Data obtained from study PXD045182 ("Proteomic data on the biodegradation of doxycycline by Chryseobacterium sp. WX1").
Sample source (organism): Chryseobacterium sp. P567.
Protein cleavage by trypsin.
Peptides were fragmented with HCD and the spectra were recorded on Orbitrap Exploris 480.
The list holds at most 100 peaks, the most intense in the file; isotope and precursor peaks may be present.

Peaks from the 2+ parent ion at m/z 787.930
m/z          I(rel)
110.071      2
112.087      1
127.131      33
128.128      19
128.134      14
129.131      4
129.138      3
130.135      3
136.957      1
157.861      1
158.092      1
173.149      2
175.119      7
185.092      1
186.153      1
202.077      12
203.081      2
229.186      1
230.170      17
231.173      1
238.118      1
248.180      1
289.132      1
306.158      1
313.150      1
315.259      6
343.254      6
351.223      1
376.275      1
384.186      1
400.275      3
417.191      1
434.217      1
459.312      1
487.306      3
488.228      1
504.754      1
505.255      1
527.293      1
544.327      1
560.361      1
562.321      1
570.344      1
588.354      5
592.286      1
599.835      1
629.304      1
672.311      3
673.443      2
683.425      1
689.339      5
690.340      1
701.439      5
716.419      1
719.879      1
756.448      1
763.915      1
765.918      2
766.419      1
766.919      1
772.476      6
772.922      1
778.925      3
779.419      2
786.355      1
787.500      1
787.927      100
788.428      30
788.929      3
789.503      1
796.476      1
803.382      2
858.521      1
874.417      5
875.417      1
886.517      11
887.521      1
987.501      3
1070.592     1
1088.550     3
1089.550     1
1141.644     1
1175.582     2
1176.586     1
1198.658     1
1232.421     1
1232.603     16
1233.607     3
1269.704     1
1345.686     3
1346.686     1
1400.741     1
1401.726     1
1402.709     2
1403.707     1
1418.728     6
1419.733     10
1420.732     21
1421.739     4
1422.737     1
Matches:
1) (tmt)-IGSTIANPSAGAMR	very strong
Modified residues: a TMT 6/10/11-plex tag on the N-terminus; Calculated monoisotopic mass: 1573.8449 Da; Backbone bonds with an ion: 13 of 13; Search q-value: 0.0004; Protein match: T9SS type A sorting domain-containing protein (EU348_13510, A0A411DP44); Measured neutral mass: 1573.845 Da; Specificity: one end was not made by the enzyme
Annotation: 112.09 [immonium R-NH3], 127.13 [reporter], 128.13 [reporter], 128.13 [reporter], 129.13 [reporter], 129.14 [reporter], 130.14 [reporter], 158.09 [y(1)-NH3], 175.12 [y(1)], 185.09 [internal PS], 230.17 [intact tag], 231.17 [intact tag M+1], 289.13 [y(2)-NH3], 306.16 [y(2)], 313.15 [internal PSAG], 315.26 [a(1)], 343.25 [b(1)], 384.19 [internal PSAGA], 400.28 [b(2)], 417.19 [y(4)-NH3], 434.22 [y(4)], 459.31 [a(3)], 487.31 [b(3)], 488.23 [y(5)-NH3], 505.26 [y(5)], 560.36 [a(4)], 570.34 [b(4)-H2O], 588.35 [b(4)], 592.29 [y(6)], 672.31 [y(7)-NH3], 673.44 [a(5)], 683.43 [b(5)-H2O], 689.34 [y(7)], 690.34 [y(7) M+1], 701.44 [b(5)], 772.48 [b(6)], 778.93 [precursor-H2O++], 787.93 [precursor++], 788.43 [precursor++ M+1], 788.93 [precursor++ M+2], 803.38 [y(8)], 858.52 [a(7)], 874.42 [y(9)], 875.42 [y(9) M+1], 886.52 [b(7)], 887.52 [b(7) M+1], 987.50 [y(10)], 1088.55 [y(11)], 1089.55 [y(11) M+1], 1141.64 [b(10)], 1175.58 [y(12)], 1176.59 [y(12) M+1], 1198.66 [b(11)], 1232.60 [y(13)], 1233.61 [y(13) M+1], 1269.70 [b(12)], 1400.74 [b(13)]